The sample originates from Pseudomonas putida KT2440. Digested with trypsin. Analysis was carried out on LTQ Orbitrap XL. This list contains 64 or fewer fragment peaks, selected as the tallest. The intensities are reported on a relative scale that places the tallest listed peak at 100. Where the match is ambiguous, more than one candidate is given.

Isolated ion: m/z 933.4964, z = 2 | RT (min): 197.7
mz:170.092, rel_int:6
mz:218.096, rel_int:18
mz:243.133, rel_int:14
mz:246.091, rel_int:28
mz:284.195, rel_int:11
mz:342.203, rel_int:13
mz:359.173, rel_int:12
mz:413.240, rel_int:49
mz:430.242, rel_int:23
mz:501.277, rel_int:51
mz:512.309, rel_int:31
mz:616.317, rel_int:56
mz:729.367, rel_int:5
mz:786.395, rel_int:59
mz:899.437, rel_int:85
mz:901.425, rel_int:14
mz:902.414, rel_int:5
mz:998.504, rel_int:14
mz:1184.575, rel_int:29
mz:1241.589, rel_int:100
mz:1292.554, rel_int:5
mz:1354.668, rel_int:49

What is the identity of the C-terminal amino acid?
R (arginine).

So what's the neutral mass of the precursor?
1864.978 Da, calculated as (m/z − 1.00728) × 2.

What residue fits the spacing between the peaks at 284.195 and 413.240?
It works out to 129.045, which fits glutamate (E) (residue mass 129.043).

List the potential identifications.
AVLEVLGGEVPADWPSAR
Assignment confidence: very likely
Other possibilities: none

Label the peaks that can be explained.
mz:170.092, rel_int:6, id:?
mz:218.096, rel_int:18, id:?
mz:243.133, rel_int:14, id:LE internal
mz:246.091, rel_int:28, id:?
mz:284.195, rel_int:11, id:b3
mz:342.203, rel_int:13, id:VLE internal
mz:359.173, rel_int:12, id:?
mz:413.240, rel_int:49, id:b4
mz:430.242, rel_int:23, id:y4
mz:501.277, rel_int:51, id:?
mz:512.309, rel_int:31, id:b5
mz:616.317, rel_int:56, id:y5
mz:729.367, rel_int:5, id:?
mz:786.395, rel_int:59, id:?
mz:899.437, rel_int:85, id:y8
mz:901.425, rel_int:14, id:?
mz:902.414, rel_int:5, id:?
mz:998.504, rel_int:14, id:y9
mz:1184.575, rel_int:29, id:y11
mz:1241.589, rel_int:100, id:y12
mz:1292.554, rel_int:5, id:?
mz:1354.668, rel_int:49, id:y13